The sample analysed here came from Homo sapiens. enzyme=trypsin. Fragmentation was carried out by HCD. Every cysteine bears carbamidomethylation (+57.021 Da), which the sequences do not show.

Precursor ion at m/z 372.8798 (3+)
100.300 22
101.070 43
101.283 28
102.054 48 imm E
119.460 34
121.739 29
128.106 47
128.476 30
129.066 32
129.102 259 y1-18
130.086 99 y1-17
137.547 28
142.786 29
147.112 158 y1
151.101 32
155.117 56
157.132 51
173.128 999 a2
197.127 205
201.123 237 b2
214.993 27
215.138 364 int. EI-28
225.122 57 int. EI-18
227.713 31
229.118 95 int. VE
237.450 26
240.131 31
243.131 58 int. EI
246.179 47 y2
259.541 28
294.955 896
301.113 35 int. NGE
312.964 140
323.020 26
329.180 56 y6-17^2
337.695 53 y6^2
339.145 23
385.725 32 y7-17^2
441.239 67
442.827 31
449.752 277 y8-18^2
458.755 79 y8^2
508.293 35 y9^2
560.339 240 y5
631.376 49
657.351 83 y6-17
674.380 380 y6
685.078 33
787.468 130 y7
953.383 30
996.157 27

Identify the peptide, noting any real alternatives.
TVEINGEKVK
Conf.: near certain

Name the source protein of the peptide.
Ras-related protein Rab-30 (RAB30, Q15771), residues 50 to 59; number of other genes with the same peptide: 1.

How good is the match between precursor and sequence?
Theoretical m/z 372.8802; mass error -1.0 ppm.